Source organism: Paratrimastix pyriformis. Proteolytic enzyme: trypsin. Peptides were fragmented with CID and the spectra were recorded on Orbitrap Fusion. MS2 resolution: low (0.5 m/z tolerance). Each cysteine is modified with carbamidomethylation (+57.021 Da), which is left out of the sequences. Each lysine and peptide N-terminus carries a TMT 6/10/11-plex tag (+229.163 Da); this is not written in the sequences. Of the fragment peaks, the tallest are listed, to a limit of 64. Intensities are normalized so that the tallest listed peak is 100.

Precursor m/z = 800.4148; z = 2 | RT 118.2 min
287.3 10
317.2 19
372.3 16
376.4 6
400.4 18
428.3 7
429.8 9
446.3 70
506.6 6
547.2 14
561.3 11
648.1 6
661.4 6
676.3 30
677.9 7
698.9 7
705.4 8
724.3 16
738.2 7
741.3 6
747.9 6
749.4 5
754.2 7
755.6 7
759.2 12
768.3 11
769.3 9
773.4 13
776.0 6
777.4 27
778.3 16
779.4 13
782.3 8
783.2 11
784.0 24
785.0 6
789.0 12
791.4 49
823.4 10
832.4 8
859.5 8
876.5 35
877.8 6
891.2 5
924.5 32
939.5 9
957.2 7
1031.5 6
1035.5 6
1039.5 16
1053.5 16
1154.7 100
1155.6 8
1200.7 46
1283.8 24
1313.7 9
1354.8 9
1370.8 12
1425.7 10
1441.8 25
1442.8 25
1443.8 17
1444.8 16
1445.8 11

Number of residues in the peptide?
A total of 12 residues.

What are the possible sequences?
1) GIFETVYDEAAR, probability 99%

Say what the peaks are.
317.2 y3
446.3 y4
561.3 y5
724.3 y6
823.4 y7
924.5 y8
1053.5 y9
1200.7 y10
1313.7 y11
287.3 b1
400.4 b2
547.2 b3
676.3 b4
777.4 b5
876.5 b6
1039.5 b7
1154.7 b8
1283.8 b9
1354.8 b10
1425.7 b11
428.3 y4-H2O
1035.5 y9-H2O
859.5 b6-NH3
372.3 a2
749.4 a5
791.4 prec-H2O 2+
778.3 b5 iso1
1155.6 b8 iso1

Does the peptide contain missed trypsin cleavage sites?
No missed sites.